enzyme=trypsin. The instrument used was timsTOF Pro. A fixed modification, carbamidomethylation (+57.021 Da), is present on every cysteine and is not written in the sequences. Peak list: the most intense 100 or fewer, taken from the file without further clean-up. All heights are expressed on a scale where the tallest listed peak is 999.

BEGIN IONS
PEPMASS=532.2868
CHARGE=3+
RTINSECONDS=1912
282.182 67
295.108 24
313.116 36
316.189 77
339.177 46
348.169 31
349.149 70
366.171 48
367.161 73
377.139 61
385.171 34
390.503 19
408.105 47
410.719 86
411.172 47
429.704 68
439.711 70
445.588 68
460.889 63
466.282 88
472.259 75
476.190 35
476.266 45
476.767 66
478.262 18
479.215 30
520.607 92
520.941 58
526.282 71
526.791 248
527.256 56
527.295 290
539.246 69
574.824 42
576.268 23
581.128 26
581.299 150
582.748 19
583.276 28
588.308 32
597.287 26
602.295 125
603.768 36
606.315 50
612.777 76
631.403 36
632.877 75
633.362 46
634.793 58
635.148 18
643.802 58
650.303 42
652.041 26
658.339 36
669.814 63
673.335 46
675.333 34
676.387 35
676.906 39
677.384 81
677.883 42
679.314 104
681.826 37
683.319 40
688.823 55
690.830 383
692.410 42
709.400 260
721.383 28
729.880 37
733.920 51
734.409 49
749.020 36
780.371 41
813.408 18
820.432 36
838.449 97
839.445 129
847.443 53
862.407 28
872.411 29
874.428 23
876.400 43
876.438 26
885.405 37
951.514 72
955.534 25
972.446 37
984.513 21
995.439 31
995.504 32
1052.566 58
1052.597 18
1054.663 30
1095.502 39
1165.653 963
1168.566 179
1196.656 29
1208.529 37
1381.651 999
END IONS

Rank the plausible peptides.
#1 ENSVITLEKDYKR (99%)

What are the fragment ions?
{"313.12": "b3-H2O", "410.72": "y6-H2O^2+", "466.28": "y3", "476.27": "y7^2+", "526.28": "p-H2O^3+", "526.79": "y8^2+", "527.30": "y8^2+ iso1", "574.82": "y9-NH3^2+", "581.30": "y4", "632.88": "y10^2+", "676.39": "y11^2+", "709.40": "y5", "820.43": "y6-H2O", "838.45": "y6", "951.51": "y7", "1052.57": "y8", "1165.65": "y9"}

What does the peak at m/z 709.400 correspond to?
m/z 709.400 = y5; the last 5 residues (KDYKR), charge 1+.

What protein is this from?
N-acetylmuramoyl-L-alanine amidase (SAMN05444388_10255, A0A1M6XRN2), residues 137 to 149 (shared; other genes: 1).

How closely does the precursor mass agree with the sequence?
Theoretical m/z = 532.2860, thus error = +1.5 ppm.